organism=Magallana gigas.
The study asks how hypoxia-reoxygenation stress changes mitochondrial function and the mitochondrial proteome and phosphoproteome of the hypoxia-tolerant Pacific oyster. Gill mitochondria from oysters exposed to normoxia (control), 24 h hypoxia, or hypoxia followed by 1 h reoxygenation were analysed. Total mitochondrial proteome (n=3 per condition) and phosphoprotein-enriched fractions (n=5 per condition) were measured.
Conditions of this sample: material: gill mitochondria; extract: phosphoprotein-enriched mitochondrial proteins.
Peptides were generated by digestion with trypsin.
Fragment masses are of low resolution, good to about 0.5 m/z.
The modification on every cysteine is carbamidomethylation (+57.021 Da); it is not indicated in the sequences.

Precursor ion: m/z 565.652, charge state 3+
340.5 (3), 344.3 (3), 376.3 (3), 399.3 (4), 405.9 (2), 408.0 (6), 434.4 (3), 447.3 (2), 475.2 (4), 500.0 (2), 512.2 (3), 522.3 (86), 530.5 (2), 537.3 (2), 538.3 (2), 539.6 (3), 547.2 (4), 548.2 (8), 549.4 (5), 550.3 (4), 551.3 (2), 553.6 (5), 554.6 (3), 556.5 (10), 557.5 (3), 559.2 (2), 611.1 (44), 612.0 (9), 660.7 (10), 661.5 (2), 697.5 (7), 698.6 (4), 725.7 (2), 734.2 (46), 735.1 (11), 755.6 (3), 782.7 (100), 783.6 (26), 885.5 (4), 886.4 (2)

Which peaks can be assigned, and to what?
y3 +SHR (399.3), y6 +QGI (697.5), y7++ +L (405.9), y11++ (611.1), y12++ +V (660.7), y13++ +F (734.2), y14++ +P (782.7), y14+++ (522.3), b3 +MPF (376.3), b4 +V (475.2), y6 iso1 (698.6)

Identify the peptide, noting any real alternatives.
MPFVPISLLQGISHR [99%]

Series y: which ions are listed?
y3, y6, y7, y11, y12, y13 and y14.

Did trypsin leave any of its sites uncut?
No site was missed.

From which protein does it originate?
Transmembrane and coiled-coil domains protein 1 (CGI_10004767, K1QMU9), residues 165 to 179 (other genes whose proteins hold it: 1).

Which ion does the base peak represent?
The peak at m/z 782.7 belongs to y14++, i.e. the last 14 residues (PFVPISLLQGISHR), charge 2+.